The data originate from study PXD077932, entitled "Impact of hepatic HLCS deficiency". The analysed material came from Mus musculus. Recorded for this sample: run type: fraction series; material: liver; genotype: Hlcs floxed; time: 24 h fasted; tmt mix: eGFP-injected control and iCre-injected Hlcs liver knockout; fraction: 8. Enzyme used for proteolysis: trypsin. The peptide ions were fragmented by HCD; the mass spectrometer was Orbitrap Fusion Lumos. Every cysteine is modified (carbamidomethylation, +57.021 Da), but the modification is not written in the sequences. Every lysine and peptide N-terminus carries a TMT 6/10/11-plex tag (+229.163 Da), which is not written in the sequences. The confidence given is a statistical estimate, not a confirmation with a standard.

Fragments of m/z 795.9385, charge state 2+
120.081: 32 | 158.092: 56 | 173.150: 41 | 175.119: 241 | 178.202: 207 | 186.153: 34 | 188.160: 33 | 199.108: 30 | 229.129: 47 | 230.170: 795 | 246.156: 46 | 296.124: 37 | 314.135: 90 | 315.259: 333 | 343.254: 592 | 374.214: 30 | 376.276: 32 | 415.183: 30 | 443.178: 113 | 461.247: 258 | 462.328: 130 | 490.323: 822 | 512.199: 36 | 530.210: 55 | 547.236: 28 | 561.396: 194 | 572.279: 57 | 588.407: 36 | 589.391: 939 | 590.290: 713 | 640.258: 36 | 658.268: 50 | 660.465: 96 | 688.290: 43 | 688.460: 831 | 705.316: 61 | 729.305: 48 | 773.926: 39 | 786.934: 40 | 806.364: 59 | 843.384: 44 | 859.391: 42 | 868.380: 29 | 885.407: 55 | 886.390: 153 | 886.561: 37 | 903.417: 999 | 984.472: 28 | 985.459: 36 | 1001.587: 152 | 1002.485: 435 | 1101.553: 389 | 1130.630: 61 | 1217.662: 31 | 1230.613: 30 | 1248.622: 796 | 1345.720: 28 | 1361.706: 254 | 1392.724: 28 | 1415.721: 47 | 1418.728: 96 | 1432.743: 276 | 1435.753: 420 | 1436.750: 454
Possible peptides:
1. LFVVPTDESQAR (99%)
Modified residues: only the fixed ones
Calculated mass: 1589.8616 Da
Mass error: +0.5 ppm
Bond coverage: 11 of 11
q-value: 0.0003
Observed mass: 1589.862 Da
Order taken from the database: none
Marked peaks: 120.081: imm(F), 158.092: y1-NH3, 175.119: y1, 199.108: internal-PT, 229.129: y2-NH3, 230.170: intact tag, 246.156: y2, 296.124: internal-PTD-H2O, 314.135: internal-PTD, 315.259: a1, 343.254: b1, 374.214: y3, 443.178: internal-PTDE, 461.247: y4, 462.328: a2, 490.323: b2, 530.210: internal-PTDES, 561.396: a3, 572.279: y5-H2O, 589.391: b3, 590.290: y5, 658.268: internal-PTDESQ, 660.465: a4, 688.290: y6-NH3, 688.460: b4, 705.316: y6, 786.934: p-H2O++, 806.364: y7, 885.407: y8-H2O, 886.390: y8-NH3, 886.561: b6, 903.417: y8, 984.472: y9-H2O, 985.459: y9-NH3, 1001.587: b7, 1002.485: y9, 1101.553: y10, 1130.630: b8, 1217.662: b9, 1230.613: y11-H2O, 1248.622: y11, 1345.720: b10